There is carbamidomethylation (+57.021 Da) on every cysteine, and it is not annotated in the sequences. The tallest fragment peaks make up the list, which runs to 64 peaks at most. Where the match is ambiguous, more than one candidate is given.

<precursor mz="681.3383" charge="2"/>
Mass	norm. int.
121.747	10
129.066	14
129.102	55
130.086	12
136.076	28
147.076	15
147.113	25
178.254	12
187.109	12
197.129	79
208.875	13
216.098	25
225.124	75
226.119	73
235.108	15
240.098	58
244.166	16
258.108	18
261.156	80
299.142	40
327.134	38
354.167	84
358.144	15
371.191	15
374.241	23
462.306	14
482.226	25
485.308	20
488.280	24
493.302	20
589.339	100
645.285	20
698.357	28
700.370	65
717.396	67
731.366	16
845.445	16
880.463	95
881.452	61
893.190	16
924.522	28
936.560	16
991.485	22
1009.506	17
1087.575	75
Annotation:
147.113,y1
261.156,y2
374.241,y3
488.280,y4
589.339,y5
717.396,y6
880.463,y7
225.124,b2
354.167,b3
482.226,b4
645.285,b5
129.102,y1-H2O
130.086,y1-NH3
700.370,y6-NH3
991.485,y8-NH3
197.129,a2
216.098,internal-TN
240.098,internal-EQ-H2O
258.108,internal-EQ
371.191,internal-LEQ
136.076,Y immonium
Peptide: [-17.0265]-QLEQYQTNLNK - 0.99
Intensity explained: 62%; Backbone bonds with an ion: 9 of 10; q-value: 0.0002; Measured neutral mass: 1360.662 Da

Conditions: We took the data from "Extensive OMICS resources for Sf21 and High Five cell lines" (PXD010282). Species in the dataset: Spodoptera frugiperda and Trichoplusia ni. Sample details: strain: High Five; material: cells; extract: tryptic peptides, high pH reversed-phase prefractionated; method: MaxQuant Andromeda peak list, HCD FTMS. The peptides come from proteins digested with trypsin. Fragment m/z values are singly charged equivalents where a charge could be assigned, and as recorded otherwise.